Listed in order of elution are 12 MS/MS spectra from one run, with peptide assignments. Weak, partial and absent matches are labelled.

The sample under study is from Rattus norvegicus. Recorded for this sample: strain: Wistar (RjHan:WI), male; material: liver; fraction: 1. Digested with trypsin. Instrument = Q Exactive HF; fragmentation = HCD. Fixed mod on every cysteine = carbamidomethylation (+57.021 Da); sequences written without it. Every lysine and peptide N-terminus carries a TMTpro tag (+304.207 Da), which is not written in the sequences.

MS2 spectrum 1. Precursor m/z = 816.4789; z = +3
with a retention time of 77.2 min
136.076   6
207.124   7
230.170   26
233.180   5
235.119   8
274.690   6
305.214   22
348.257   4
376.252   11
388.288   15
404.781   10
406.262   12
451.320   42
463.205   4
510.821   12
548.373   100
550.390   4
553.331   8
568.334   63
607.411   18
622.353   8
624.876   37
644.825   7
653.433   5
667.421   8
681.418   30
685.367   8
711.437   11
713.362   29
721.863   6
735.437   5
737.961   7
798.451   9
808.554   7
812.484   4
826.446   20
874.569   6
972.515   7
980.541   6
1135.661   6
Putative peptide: AKPDDLLICTYPK isolated at M+1 - very strong
Calculated monoisotopic mass: 2445.4123 Da
Bonds covered: 11 of 12
Order not fixed by the main ion series: P3-D4
Peak labels: 451.320 -> y(1) | 548.373 -> y(2) | 274.690 -> y(2)++ | 711.437 -> y(3) | 812.484 -> y(4) | 972.515 -> y(5) | 376.252 -> b(1) | 808.554 -> b(2) | 404.781 -> b(2)++ | 510.821 -> b(4)++ | 1135.661 -> b(5) | 568.334 -> b(5)++ | 624.876 -> b(6)++ | 681.418 -> b(7)++ | 737.961 -> b(8)++ | 348.257 -> a(1) | 136.076 -> Imm-Y | 305.214 -> intact tag

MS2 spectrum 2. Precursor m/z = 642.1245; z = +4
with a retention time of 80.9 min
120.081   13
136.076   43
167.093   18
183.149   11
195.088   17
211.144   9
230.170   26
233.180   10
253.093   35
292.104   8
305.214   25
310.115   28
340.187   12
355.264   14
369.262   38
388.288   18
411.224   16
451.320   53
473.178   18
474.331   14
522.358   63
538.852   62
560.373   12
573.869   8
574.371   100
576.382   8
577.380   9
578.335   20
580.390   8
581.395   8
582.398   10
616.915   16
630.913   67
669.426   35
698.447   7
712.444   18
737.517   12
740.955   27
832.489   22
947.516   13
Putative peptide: KPLEALYGHDYFAK isolated at M+1 - very strong
Calculated monoisotopic mass: 2563.4620 Da
Bonds covered: 12 of 13
Taxon: Rattus norvegicus
Order not fixed by the main ion series: P2-L3
Peak labels: 451.320 -> y(1) | 522.358 -> y(2) | 669.426 -> y(3) | 832.489 -> y(4) | 947.516 -> y(5) | 737.517 -> b(1) | 369.262 -> b(1)++ | 474.331 -> b(3)++ | 538.852 -> b(4)++ | 574.371 -> b(5)++ | 630.913 -> b(6)++ | 712.444 -> b(7)++ | 740.955 -> b(8)++ | 578.335 -> b(10)+++ | 167.093 -> int. GH-CO | 183.149 -> int. PL-CO | 195.088 -> int. GH | 211.144 -> int. PL | 253.093 -> int. HD | 310.115 -> int. GHD | 340.187 -> int. PLE | 411.224 -> int. PLEA | 473.178 -> int. YGHD | 120.081 -> Imm-F | 136.076 -> Imm-Y | 305.214 -> intact tag

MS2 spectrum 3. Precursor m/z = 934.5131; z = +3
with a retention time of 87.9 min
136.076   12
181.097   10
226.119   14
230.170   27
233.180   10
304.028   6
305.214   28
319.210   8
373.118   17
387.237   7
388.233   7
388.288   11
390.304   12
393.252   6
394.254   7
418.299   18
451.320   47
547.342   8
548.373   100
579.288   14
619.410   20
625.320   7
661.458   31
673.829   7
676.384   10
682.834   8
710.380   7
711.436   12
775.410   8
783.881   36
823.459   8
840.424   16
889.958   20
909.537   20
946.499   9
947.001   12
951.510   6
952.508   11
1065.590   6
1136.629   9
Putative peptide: IEEFQSRPCDIVIPTYPK isolated at M+1 - very strong
Calculated monoisotopic mass: 2799.5126 Da
Bonds covered: 12 of 17
Taxon: Rattus norvegicus
Order not fixed by the main ion series: S6-D10, P14-T15
Peak labels: 451.320 -> y(1) | 548.373 -> y(2) | 711.436 -> y(3) | 909.537 -> y(5) | 418.299 -> b(1) | 547.342 -> b(2) | 676.384 -> b(3) | 823.459 -> b(4) | 951.510 -> b(5) | 783.881 -> b(10)++ | 840.424 -> b(11)++ | 889.958 -> b(12)++ | 946.499 -> b(13)++ | 390.304 -> a(1) | 373.118 -> int. PCD | 136.076 -> Imm-Y | 305.214 -> intact tag | 947.001 -> b(13)++ M+1 | 952.508 -> b(5) M+1

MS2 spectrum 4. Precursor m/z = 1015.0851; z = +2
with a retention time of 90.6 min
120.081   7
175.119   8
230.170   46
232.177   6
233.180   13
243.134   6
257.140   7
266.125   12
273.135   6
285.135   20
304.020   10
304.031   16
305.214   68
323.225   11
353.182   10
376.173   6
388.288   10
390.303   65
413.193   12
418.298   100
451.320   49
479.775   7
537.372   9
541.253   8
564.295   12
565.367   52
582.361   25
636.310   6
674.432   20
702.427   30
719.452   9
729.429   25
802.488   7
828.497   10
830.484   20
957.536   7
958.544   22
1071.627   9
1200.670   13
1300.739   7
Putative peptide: IFHQQLEVFMK isolated at M+1 - very strong
Calculated monoisotopic mass: 2027.1523 Da
Bonds covered: 10 of 10
Order not fixed by the main ion series: none
Peak labels: 451.320 -> y(1) | 582.361 -> y(2) | 729.429 -> y(3) | 828.497 -> y(4) | 957.536 -> y(5) | 418.298 -> b(1) | 565.367 -> b(2) | 702.427 -> b(3) | 830.484 -> b(4) | 958.544 -> b(5) | 479.775 -> b(5)++ | 1071.627 -> b(6) | 1200.670 -> b(7) | 390.303 -> a(1) | 537.372 -> a(2) | 674.432 -> a(3) | 802.488 -> a(4) | 243.134 -> int. LE | 257.140 -> int. FH-CO | 266.125 -> int. HQ | 285.135 -> int. FH | 413.193 -> int. FHQ | 541.253 -> int. FHQQ | 120.081 -> Imm-F | 305.214 -> intact tag

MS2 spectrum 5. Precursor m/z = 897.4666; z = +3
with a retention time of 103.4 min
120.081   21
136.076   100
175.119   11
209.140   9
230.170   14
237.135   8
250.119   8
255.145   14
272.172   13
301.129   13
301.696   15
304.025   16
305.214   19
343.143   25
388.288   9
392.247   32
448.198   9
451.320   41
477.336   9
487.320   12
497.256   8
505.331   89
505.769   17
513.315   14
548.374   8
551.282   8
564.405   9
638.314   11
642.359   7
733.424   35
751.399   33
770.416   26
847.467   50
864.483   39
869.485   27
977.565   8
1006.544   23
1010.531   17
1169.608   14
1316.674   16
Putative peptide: SLPMNYYTVFYHVQEQLPR isolated at M+1 - very strong
Calculated monoisotopic mass: 2688.3695 Da
Bonds covered: 14 of 18
Taxon: Rattus norvegicus
Order not fixed by the main ion series: P3-M4, Y7-V9, Q16-L17
Peak labels: 175.119 -> y(1) | 272.172 -> y(2) | 513.315 -> y(4) | 642.359 -> y(5) | 770.416 -> y(6) | 869.485 -> y(7) | 1006.544 -> y(8) | 1169.608 -> y(9) | 1316.674 -> y(10) | 392.247 -> b(1) | 505.331 -> b(2) | 733.424 -> b(4) | 847.467 -> b(5) | 1010.531 -> b(6) | 255.145 -> y(2)-NH3 | 487.320 -> b(2)-H2O | 477.336 -> a(2) | 209.140 -> int. HV-CO | 237.135 -> int. HV | 301.129 -> int. YH | 343.143 -> int. PMN | 448.198 -> int. FYH | 120.081 -> Imm-F | 136.076 -> Imm-Y | 305.214 -> intact tag

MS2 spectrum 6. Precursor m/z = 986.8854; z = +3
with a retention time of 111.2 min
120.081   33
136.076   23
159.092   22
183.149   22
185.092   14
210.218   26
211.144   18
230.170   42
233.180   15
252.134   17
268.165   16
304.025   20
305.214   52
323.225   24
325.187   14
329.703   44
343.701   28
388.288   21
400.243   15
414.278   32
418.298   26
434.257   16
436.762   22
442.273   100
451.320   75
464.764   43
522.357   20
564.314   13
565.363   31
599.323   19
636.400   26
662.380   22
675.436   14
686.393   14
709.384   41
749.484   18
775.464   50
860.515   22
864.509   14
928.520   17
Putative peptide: HPFIEWTLPSPLNSGLDLANK isolated at M+1 - strong
Calculated monoisotopic mass: 2956.6308 Da
Bonds covered: 9 of 20
Taxon: Rattus norvegicus
Order not fixed by the main ion series: P2-F3, W6-L16
Peak labels: 451.320 -> y(1) | 565.363 -> y(2) | 636.400 -> y(3) | 749.484 -> y(4) | 864.509 -> y(5) | 442.273 -> b(1) | 686.393 -> b(3) | 343.701 -> b(3)++ | 400.243 -> b(4)++ | 928.520 -> b(5) | 464.764 -> b(5)++ | 599.323 -> b(7)-H2O++ | 414.278 -> a(1) | 183.149 -> int. LP-CO | 185.092 -> int. PS | 211.144 -> int. LP | 325.187 -> int. PLN | 120.081 -> Imm-F | 159.092 -> Imm-W | 305.214 -> intact tag

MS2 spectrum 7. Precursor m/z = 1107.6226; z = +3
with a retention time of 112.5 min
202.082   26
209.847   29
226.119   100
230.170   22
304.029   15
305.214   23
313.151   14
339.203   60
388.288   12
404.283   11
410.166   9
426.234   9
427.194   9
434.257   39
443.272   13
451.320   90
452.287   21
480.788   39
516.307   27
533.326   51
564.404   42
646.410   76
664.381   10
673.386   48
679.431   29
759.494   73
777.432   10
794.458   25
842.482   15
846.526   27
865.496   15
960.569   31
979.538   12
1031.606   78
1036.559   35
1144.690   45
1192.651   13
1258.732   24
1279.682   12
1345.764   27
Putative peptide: EVILSGGAINSPQLLMLSGVGNADDLK isolated at M+1 - very strong
Calculated monoisotopic mass: 3318.8354 Da
Bonds covered: 19 of 26
Order not fixed by the main ion series: P12-L17, G19-V20
Peak labels: 451.320 -> y(1) | 564.404 -> y(2) | 679.431 -> y(3) | 794.458 -> y(4) | 865.496 -> y(5) | 979.538 -> y(6) | 1036.559 -> y(7) | 1192.651 -> y(9) | 1279.682 -> y(10) | 434.257 -> b(1) | 533.326 -> b(2) | 646.410 -> b(3) | 759.494 -> b(4) | 846.526 -> b(5) | 960.569 -> b(7) | 1031.606 -> b(8) | 1144.690 -> b(9) | 1258.732 -> b(10) | 1345.764 -> b(11) | 777.432 -> y(4)-NH3 | 202.082 -> int. NS | 226.119 -> int. PQ | 313.151 -> int. SPQ | 339.203 -> int. PQL | 426.234 -> int. SPQL | 427.194 -> int. NSPQ | 452.287 -> int. PQLL | 305.214 -> intact tag

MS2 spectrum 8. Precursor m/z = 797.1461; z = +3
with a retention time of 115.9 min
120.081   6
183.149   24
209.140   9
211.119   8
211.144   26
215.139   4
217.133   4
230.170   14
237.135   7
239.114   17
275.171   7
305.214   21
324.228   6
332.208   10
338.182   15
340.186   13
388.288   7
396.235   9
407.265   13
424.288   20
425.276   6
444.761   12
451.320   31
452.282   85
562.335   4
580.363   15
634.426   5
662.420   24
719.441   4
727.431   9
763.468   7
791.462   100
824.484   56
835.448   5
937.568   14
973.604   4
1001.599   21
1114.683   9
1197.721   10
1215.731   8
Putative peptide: FPLEPLITHVLPFEK isolated at M+1 - very strong
Calculated monoisotopic mass: 2387.4114 Da
Bonds covered: 11 of 14
Order not fixed by the main ion series: P2-L3, P5-L6, H9-V10
Peak labels: 451.320 -> y(1) | 580.363 -> y(2) | 727.431 -> y(3) | 824.484 -> y(4) | 937.568 -> y(5) | 452.282 -> b(1) | 662.420 -> b(3) | 791.462 -> b(4) | 1001.599 -> b(6) | 1114.683 -> b(7) | 1215.731 -> b(8) | 1197.721 -> b(8)-H2O | 424.288 -> a(1) | 634.426 -> a(3) | 763.468 -> a(4) | 973.604 -> a(6) | 183.149 -> int. PL-CO | 209.140 -> int. HV-CO | 211.119 -> int. TH-CO | 211.144 -> int. PL | 215.139 -> int. IT | 237.135 -> int. HV | 239.114 -> int. TH | 324.228 -> int. PLI | 338.182 -> int. THV | 340.186 -> int. PLE | 425.276 -> int. PLIT | 562.335 -> int. PLITH | 120.081 -> Imm-F | 305.214 -> intact tag

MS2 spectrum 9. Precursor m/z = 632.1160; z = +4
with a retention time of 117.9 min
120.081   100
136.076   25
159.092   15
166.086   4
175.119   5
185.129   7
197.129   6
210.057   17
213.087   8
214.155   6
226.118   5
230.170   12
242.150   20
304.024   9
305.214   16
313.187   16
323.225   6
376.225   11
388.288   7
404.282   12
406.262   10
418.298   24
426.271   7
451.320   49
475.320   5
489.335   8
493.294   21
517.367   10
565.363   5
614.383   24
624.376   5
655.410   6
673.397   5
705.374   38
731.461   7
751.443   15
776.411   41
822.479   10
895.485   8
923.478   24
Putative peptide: TSPDAFIQLALQLAHYK isolated at M+1 - very strong
Calculated monoisotopic mass: 2523.4346 Da
Bonds covered: 10 of 16
Taxon: Rattus norvegicus
Order not fixed by the main ion series: P3-D4, I7-L9, A10-L13
Peak labels: 451.320 -> y(1) | 614.383 -> y(2) | 751.443 -> y(3) | 376.225 -> y(3)++ | 822.479 -> y(4) | 624.376 -> y(8)++ | 406.262 -> b(1) | 493.294 -> b(2) | 705.374 -> b(4) | 776.411 -> b(5) | 923.478 -> b(6) | 895.485 -> a(6) | 185.129 -> int. LA | 213.087 -> int. PD | 214.155 -> int. IQ-CO | 242.150 -> int. IQ | 313.187 -> int. QLA | 426.271 -> int. IQLA | 120.081 -> Imm-F | 136.076 -> Imm-Y | 305.214 -> intact tag

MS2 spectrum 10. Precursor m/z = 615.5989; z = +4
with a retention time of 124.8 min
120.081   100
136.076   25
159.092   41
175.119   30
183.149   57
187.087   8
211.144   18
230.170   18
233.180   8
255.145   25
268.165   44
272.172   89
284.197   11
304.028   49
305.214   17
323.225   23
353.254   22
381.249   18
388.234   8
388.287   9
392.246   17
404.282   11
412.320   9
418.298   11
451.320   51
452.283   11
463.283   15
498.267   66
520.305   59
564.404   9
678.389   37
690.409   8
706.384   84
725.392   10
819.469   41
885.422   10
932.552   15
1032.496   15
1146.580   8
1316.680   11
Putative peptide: SAGWIIPIGLLFCNLPEPR isolated at M+2 - very strong
Calculated monoisotopic mass: 2456.3575 Da
Bonds covered: 12 of 18
Order not fixed by the main ion series: P7-L11, N14-L15, P16-E17
Peak labels: 175.119 -> y(1) | 272.172 -> y(2) | 498.267 -> y(4) | 725.392 -> y(6) | 885.422 -> y(7) | 1032.496 -> y(8) | 392.246 -> b(1) | 463.283 -> b(2) | 520.305 -> b(3) | 706.384 -> b(4) | 819.469 -> b(5) | 932.552 -> b(6) | 255.145 -> y(2)-NH3 | 678.389 -> a(4) | 183.149 -> int. IP-CO | 211.144 -> int. IP | 268.165 -> int. PIG | 284.197 -> int. IGL | 381.249 -> int. IPIG | 120.081 -> Imm-F | 159.092 -> Imm-W | 305.214 -> intact tag

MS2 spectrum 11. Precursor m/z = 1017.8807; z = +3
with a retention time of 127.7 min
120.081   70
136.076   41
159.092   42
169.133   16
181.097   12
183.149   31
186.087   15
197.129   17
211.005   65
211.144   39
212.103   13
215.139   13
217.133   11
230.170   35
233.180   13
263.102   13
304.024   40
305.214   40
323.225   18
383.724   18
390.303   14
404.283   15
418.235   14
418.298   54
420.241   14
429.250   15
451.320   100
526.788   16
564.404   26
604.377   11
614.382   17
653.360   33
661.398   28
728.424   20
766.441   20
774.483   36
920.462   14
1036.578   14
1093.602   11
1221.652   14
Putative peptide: IWGLFDGQMPLFAITDTEM(ox)IK isolated at M+1 - weak / IWGLFDGQM(ox)PLFAITDTEMIK isolated at M+1 - weak
Positional isomers that this scan does not fully resolve.
Peak labels (best match): 451.320 -> y(1) | 564.404 -> y(2) | 418.298 -> b(1) | 604.377 -> b(2) | 661.398 -> b(3) | 774.483 -> b(4) | 1036.578 -> b(6) | 1093.602 -> b(7) | 1221.652 -> b(8) | 390.303 -> a(1) | 183.149 -> int. PL-CO | 186.087 -> int. GQ | 197.129 -> int. IT-H2O | 211.144 -> int. PL | 215.139 -> int. IT | 263.102 -> int. FD | 429.250 -> int. PLFA | 120.081 -> Imm-F | 159.092 -> Imm-W | 305.214 -> intact tag

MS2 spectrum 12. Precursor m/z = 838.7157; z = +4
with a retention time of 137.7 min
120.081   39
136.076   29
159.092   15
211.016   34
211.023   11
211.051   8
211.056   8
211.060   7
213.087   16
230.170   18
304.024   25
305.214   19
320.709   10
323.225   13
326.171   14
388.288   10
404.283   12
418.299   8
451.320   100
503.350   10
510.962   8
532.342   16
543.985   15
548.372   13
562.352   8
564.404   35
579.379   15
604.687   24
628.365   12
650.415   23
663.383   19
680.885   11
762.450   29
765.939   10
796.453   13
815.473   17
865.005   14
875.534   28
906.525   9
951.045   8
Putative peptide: NIMVIPDLYLNAGGVTVSYFEWLK isolated at M+1 - strong
Calculated monoisotopic mass: 3349.8282 Da
Bonds covered: 6 of 23
Taxon: Rattus norvegicus
Order not fixed by the main ion series: N1-I2, P6-W22
Peak labels: 451.320 -> y(1) | 564.404 -> y(2) | 532.342 -> b(2) | 663.383 -> b(3) | 762.450 -> b(4) | 875.534 -> b(5) | 213.087 -> int. PD | 326.171 -> int. IPD | 120.081 -> Imm-F | 136.076 -> Imm-Y | 159.092 -> Imm-W | 305.214 -> intact tag